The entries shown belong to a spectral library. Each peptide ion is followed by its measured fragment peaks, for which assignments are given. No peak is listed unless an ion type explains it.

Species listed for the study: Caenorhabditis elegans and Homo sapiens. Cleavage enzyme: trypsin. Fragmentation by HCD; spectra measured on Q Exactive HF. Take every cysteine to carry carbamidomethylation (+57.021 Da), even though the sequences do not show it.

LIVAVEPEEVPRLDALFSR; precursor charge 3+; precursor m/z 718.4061
175.120 <25%> <y1>
199.181 <90%> <a2>
227.175 <64%> <b2>
284.197 <15%> <internal IVA>
326.243 <12%> <b3>
587.343 <17%> <y10^2>
593.346 <28%> <y5>
651.862 <14%> <y11^2>
716.389 <11%> <y12^2>
764.911 <100%> <y13^2>
820.428 <17%> <y14-H2O^2>
829.434 <31%> <y14^2>
878.970 <34%> <y15^2>
914.486 <59%> <y16^2>
964.020 <72%> <y17^2>
1057.576 <13%> <y9-NH3>
1079.606 <12%> <b10>
ID confidence: 99%